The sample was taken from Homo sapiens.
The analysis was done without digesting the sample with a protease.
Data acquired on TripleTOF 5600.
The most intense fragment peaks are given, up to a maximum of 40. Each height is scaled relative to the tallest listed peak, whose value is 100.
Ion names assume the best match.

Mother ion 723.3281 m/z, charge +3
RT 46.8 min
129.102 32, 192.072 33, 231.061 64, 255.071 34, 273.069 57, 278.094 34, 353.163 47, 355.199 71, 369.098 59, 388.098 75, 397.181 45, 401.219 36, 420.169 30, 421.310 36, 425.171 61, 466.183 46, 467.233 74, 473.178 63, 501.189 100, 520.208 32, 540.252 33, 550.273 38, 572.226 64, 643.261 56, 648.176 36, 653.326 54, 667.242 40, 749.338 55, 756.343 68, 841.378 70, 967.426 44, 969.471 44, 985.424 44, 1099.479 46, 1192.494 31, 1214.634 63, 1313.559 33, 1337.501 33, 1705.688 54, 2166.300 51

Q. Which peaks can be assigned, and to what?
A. b4 (501.189), b3 (388.098), y9 (841.378), b7 (756.343), b5 (572.226), b2 (273.069), b6 (643.261), y7 (653.326), y12 (1099.479), y11 (985.424), y11-18 (967.426), b2-18 (255.071), y14 (1313.559), int(GMCK) (420.169)

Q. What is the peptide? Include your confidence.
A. [Acetyl]-DDDIAALVVDNGSGMCKAGFAG (prob. 0.99)

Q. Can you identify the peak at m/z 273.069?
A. At m/z 273.069: b2, corresponding to the first 2 residues (DD), charge 1+.

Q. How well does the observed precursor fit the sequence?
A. The calculated m/z comes out at 723.3260, for an error of +2.9 ppm.